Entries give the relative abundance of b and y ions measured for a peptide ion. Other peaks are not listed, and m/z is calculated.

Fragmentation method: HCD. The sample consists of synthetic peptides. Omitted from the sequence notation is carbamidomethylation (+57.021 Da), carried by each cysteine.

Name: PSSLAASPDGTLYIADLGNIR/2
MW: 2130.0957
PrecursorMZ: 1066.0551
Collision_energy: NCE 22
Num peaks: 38
175.12 88 y1
185.09 22 b2
272.12 54 b3
288.20 22 y2
385.21 144 b4
402.25 35 y3
456.25 270 b5
459.27 150 y4
527.28 434 b6
572.35 234 y5
614.31 698 b7
687.38 112 y6
711.37 29 b8
758.42 269 y7
759.40 65 y14(2+)
802.92 62 y15(2+)
826.39 191 b9
838.44 30 y16(2+)
871.50 159 y8
873.95 23 y17(2+)
930.50 49 y18(2+)
974.01 66 y19(2+)
984.46 54 b11
1034.56 234 y9
1097.55 81 b12
1147.65 104 y10
1248.69 56 y11
1260.61 71 b13
1305.72 194 y12
1373.69 124 b14
1420.74 36 y13
1444.73 38 b15
1517.80 999 y14
1559.76 94 b16
1604.83 428 y15
1672.84 30 b17
1675.86 216 y16
1746.90 78 y17

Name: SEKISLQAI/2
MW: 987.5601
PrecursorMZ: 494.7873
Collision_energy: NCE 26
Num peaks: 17
132.10 717 y1
203.14 999 y2
217.08 247 b2
329.69 48 b6(2+)
331.20 85 y3
345.18 68 b3
393.72 706 b7(2+)
429.24 293 b8(2+)
444.28 36 y4
458.26 167 b4
531.31 20 y5
545.29 150 b5
644.40 21 y6
658.38 379 b6
772.49 269 y7
786.44 805 b7
857.47 633 b8

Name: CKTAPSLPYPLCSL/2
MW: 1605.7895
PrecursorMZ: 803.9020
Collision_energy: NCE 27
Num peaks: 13
219.13 78 y2
379.16 390 y3
461.22 280 b4
492.25 56 y4
558.28 109 b10(2+)
589.30 999 y5
694.84 66 b12(2+)
752.36 63 y6
758.39 466 b7
849.42 595 y7
1018.50 860 b9
1146.59 272 y10
1228.64 272 b11

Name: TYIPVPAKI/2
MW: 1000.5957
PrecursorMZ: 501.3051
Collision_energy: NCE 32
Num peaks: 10
132.10 71 y1
260.20 236 y2
265.12 885 b2
312.71 104 y6(2+)
331.23 49 y3
378.20 30 b3
428.29 999 y4
527.36 58 y5
624.41 456 y6
737.49 139 y7

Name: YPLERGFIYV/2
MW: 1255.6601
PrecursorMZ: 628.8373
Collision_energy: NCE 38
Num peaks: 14
118.09 309 y1
261.12 224 b2
281.15 840 y2
374.21 30 b3
432.22 78 b7(2+)
488.77 36 b8(2+)
659.35 141 b5
754.42 142 y6
863.44 982 b7
883.47 359 y7
976.53 837 b8
996.55 999 y8
1093.60 759 y9
1139.59 91 b9

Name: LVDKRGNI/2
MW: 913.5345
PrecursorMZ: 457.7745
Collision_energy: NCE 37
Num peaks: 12
132.10 12 y1
213.16 100 b2
294.18 61 y5(2+)
328.19 25 b3
351.70 65 y6(2+)
392.23 27 b7(2+)
401.23 217 y7(2+)
459.27 80 y4
587.36 680 y5
702.39 999 y6
783.45 31 b7
801.46 317 y7

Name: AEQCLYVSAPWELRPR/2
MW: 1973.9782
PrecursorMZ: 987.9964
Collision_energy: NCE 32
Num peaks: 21
175.12 510 y1
201.09 332 b2
272.17 627 y2
329.15 599 b3
428.27 133 y3
489.18 472 b4
541.36 639 y4
556.30 179 y9(2+)
602.26 450 b5
605.84 220 y10(2+)
687.37 158 y11(2+)
743.91 189 y12(2+)
765.32 411 b6
823.93 159 y13(2+)
864.39 145 b7
887.96 999 y14(2+)
953.53 721 y7
1024.57 220 y8
1111.60 594 y9
1210.67 315 y10
1373.73 351 y11

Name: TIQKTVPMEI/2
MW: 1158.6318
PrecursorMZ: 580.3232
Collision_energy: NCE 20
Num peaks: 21
132.10 225 y1
215.14 594 b2
261.14 198 y2
343.20 105 b3
384.73 102 b7(2+)
392.18 51 y3
450.25 68 b8(2+)
471.29 39 b4
473.26 165 y8(2+)
489.24 999 y4
514.78 702 b9(2+)
529.80 40 y9(2+)
572.34 63 b5
588.31 60 y5
671.41 827 b6
689.35 18 y6
768.46 36 b7
817.45 156 y7
899.50 407 b8
945.51 808 y8
1028.54 383 b9

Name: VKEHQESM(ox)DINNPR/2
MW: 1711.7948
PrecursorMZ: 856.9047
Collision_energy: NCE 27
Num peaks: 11
272.17 363 y2
494.27 316 b4
613.34 400 y5
678.80 999 y11(2+)
743.32 505 y12(2+)
751.37 267 b6
807.37 278 y13(2+)
962.44 243 y8
1091.48 259 y9
1100.47 262 b9
1219.54 268 y10

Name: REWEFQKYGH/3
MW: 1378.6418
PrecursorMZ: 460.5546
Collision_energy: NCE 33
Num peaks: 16
156.08 614 y1
213.10 375 y2
236.62 10 b3(2+)
252.63 17 y4(2+)
286.15 178 b2
301.14 22 b4(2+)
376.16 325 y3
390.20 49 y6(2+)
472.23 396 b3
504.26 303 y4
601.27 999 b4
612.79 62 b9(2+)
632.32 70 y5
748.34 263 b5
779.38 54 y6
876.40 113 b6

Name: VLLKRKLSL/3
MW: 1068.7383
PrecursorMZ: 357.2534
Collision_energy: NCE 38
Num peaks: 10
132.10 372 y1
213.16 43 b2
219.13 332 y2
372.76 318 y6(2+)
429.30 281 y7(2+)
460.31 80 y4
485.84 55 y8(2+)
616.41 280 y5
744.51 999 y6
857.59 493 y7

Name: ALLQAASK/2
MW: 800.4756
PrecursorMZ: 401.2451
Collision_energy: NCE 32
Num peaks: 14
147.11 130 y1
185.13 479 b2
234.14 295 y2
252.64 8 y5(2+)
298.21 24 b3
305.18 264 y3
309.18 36 y6(2+)
365.73 15 y7(2+)
376.22 581 y4
426.27 6 b4
497.31 6 b5
504.28 381 y5
617.36 999 y6
730.45 59 y7

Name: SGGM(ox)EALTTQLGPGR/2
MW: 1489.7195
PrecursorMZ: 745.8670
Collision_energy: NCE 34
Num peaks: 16
145.06 30 b2
175.12 160 y1
202.08 339 b3
329.19 264 y3
349.12 230 b4
386.21 585 y4
478.16 54 b5
499.30 296 y5
549.20 153 b6
627.36 191 y6
662.28 39 b7
728.40 503 y7
829.45 999 y8
942.54 877 y9
1013.57 595 y10
1142.62 297 y11

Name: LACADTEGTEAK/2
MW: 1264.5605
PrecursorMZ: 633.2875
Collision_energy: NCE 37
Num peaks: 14
147.11 185 y1
185.13 476 b2
218.15 468 y2
345.16 302 b3
347.19 217 y3
448.24 204 y4
505.26 804 y5
541.23 48 y10(2+)
634.30 332 y6
735.35 643 y7
850.38 887 y8
921.42 999 y9
1081.45 473 y10
1152.48 212 y11